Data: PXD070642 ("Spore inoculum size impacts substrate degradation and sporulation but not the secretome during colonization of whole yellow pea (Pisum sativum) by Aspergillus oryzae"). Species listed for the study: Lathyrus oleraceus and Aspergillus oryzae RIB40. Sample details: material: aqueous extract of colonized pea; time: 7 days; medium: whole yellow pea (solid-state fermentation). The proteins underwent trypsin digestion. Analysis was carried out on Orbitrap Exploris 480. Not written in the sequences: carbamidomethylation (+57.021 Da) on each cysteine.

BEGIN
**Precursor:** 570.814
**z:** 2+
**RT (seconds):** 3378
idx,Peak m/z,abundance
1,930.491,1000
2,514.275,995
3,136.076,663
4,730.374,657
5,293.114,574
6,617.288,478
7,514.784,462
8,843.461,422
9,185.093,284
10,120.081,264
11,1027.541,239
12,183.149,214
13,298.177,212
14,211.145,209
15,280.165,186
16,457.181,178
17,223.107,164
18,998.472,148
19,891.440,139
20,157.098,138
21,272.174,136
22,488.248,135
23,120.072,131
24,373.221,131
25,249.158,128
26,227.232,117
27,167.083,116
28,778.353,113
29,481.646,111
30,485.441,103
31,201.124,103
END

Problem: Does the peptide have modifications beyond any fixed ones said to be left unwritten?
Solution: Negative.

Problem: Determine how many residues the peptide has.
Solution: A total of 10 residues.

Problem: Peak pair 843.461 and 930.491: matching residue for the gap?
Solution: A gap of 87.030 fits serine (S), residue mass 87.032.

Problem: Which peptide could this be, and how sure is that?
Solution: LPSLLEDTPR
Confidence: 0.99

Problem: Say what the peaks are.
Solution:
- int PS-CO, 157.098
- int PS-H2O, 167.083
- a2, 183.149
- int PS, 185.093
- int SL, 201.124
- b2, 211.145
- y2, 272.174
- b3-H2O, 280.165
- b3, 298.177
- y3, 373.221
- y4, 488.248
- y9^2+, 514.275
- y5, 617.288
- y6, 730.374
- y7, 843.461
- y8, 930.491
- y9, 1027.541

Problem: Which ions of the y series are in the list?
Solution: y2, y3, y4, y5, y6, y7, y8 and y9.

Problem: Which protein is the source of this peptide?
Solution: DNA, SC103 (AO090103000485, Q2TXX0, Aspergillus oryzae), residues 189 to 198.

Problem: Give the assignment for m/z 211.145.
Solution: The annotation at m/z 211.145 is b2, which stands for the first 2 residues (LP), charge 1+.

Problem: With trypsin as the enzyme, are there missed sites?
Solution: No site was missed.